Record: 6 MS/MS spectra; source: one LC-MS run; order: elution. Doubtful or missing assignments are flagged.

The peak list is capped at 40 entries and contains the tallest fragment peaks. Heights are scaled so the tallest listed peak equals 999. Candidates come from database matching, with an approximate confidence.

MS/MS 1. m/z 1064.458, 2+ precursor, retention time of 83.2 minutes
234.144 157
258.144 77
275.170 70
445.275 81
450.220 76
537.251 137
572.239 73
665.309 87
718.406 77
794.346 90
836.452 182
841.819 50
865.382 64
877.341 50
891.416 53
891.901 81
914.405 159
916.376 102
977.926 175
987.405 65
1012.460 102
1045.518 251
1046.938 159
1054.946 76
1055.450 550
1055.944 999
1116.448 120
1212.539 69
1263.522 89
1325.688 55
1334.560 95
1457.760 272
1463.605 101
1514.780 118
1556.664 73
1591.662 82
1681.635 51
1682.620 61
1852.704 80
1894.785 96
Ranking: {"(cam)-QDRDSGAEAEFAEQSSESK": "60%", "QD(cam)RDSGAEAEFAEQSSESK": "10%"}
The site of the modification is ambiguous.
Labelled peaks, taking the likeliest candidate: 234.14 y2 | 450.22 y4 | 537.25 y5 | 572.24 b4 | 665.31 y6 | 794.35 y7 | 865.38 y8 | 914.41 y17 2+ | 916.38 b8 | 987.41 b9 | 1012.46 y9 | 1055.45 parent-H2O 2+ | 1055.94 parent-NH3 2+ | 1116.45 b10 | 1212.54 y11 | 1263.52 b11 | 1334.56 b12 | 1463.61 b13 | 1556.66 y15 | 1591.66 b14 | 1894.79 b17

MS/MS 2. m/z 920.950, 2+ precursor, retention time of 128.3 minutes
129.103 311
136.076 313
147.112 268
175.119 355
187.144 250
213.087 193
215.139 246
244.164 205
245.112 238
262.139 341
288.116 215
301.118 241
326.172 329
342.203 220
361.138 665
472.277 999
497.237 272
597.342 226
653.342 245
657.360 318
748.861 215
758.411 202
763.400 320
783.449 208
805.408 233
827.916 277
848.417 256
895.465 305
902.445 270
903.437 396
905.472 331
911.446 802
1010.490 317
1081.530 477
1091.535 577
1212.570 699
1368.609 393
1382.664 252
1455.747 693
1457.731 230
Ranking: {"ETLNGLMADHTGQPLDK at M+1": "99%"}
Labelled peaks: 129.10 y1-H2O | 147.11 y1 | 187.14 internal TL-CO | 213.09 b2-H2O | 215.14 internal TL | 245.11 y2-NH3 | 262.14 y2 | 326.17 b3-H2O | 472.28 y4 | 497.24 b5-H2O | 657.36 y6 | 748.86 y14 2+ | 758.41 y7 | 805.41 y15 2+ | 895.47 y8 | 911.45 parent-H2O 2+ | 1010.49 y9 | 1081.53 y10 | 1212.57 y11 | 1368.61 b13 | 1382.66 y13

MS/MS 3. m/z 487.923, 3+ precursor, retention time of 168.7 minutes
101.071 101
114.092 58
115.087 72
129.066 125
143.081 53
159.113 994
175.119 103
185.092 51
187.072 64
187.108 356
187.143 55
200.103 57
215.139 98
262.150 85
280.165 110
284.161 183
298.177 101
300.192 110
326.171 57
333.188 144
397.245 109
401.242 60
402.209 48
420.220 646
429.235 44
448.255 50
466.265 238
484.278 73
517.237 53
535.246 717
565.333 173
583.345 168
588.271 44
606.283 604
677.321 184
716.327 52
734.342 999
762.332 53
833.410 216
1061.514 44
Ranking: {"SVIT(fo)TVVGAADSASR": "40%", "SVITT(fo)VVGAADSASR": "35%"}
The site of the modification is ambiguous.
Labelled peaks, taking the likeliest candidate: 101.07 internal GA-CO | 115.09 internal AA-CO | 129.07 internal GA | 143.08 internal AA | 159.11 a2 | 175.12 y1 | 187.07 internal AD | 187.11 b2 | 200.10 internal GAA | 262.15 y2 | 300.19 b3 | 333.19 y3 | 401.24 a4 | 402.21 y4-H2O | 420.22 y4 | 429.24 b4 | 517.24 y5-H2O | 535.25 y5 | 588.27 y6-H2O | 606.28 y6 | 677.32 y7 | 716.33 y8-H2O | 734.34 y8 | 833.41 y9

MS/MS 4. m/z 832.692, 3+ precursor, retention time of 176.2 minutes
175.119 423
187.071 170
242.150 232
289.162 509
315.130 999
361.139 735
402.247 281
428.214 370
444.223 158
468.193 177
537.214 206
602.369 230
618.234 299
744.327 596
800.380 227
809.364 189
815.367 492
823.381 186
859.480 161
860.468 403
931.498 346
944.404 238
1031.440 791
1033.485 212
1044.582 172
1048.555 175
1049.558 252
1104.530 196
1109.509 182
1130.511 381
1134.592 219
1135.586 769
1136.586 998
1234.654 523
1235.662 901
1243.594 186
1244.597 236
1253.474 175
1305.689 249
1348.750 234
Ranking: {"KM(ox)ETT(fo)QGDC(cam)SALVSEAGSYFDR": "10%", "KM(ox)ET(fo)TQGDC(cam)SALVSEAGSYFDR": "10%", "K(fo)M(ox)ETTQGDC(cam)SALVSEAGSYFDR": "10%", "(fo)-KM(ox)ETTQGDC(cam)SALVSEAGSYFDR": "5%"}
The site of the modification is ambiguous.
Labelled peaks, taking the likeliest candidate: 175.12 y1 | 315.13 internal T(fo)QG | 468.19 b8 2+ | 744.33 y6 | 815.37 y7 | 944.40 y8 | 1031.44 y9 | 1130.51 y10 | 1243.59 y11 | 1244.60 y11 isotope | 1253.47 b11

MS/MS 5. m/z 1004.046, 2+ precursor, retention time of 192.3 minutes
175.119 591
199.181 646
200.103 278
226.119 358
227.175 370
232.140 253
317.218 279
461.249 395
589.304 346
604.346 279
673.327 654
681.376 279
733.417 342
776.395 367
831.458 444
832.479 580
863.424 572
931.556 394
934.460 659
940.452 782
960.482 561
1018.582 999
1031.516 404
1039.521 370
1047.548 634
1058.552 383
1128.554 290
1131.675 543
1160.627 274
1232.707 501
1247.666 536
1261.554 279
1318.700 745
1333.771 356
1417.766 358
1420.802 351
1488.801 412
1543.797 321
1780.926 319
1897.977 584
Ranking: {"LISSS(fo)ASTTLSVVDTSIGIK": "30%", "LISS(fo)SASTTLSVVDTSIGIK": "30%", "LIS(fo)SSASTTLSVVDTSIGIK": "30%"}
The site of the modification is ambiguous.
Labelled peaks, taking the likeliest candidate: 199.18 a2 | 227.18 b2 | 317.22 y3 | 733.42 y7 | 832.48 y8 | 931.56 y9 | 1018.58 y10 | 1058.55 b11-H2O | 1131.68 y11 | 1232.71 y12 | 1333.77 y13 | 1420.80 y14 | 1780.93 y18

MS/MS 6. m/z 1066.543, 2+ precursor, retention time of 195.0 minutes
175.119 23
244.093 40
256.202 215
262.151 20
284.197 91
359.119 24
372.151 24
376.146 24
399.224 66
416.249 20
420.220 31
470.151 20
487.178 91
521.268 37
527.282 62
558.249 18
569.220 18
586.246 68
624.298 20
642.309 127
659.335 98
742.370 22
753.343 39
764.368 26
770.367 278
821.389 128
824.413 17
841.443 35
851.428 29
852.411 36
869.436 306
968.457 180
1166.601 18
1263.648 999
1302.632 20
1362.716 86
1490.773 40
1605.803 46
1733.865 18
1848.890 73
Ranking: {"(cam)-LIDQDQVPVVFGGWTSASR": "60%"}
Labelled peaks: 175.12 y1 | 244.09 internal DQ | 256.20 a2 | 262.15 y2 | 284.20 b2 | 359.12 internal DQD | 372.15 internal QDQ | 399.22 b3 | 420.22 y4 | 487.18 internal DQDQ | 521.27 y5 | 527.28 b4 | 624.30 b5-H2O | 642.31 b5 | 742.37 a6 | 753.34 b6-NH3 | 764.37 y7 | 770.37 b6 | 821.39 y8 | 841.44 a7 | 851.43 b7-H2O | 852.41 b7-NH3 | 869.44 b7 | 968.46 y9 | 1166.60 y11 | 1263.65 y12 | 1362.72 y13 | 1490.77 y14 | 1605.80 y15 | 1733.87 y16 | 1848.89 y17

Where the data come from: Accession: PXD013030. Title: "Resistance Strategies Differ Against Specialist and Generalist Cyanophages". The proteins had been digested by trypsin. These are HCD spectra acquired on Q Exactive.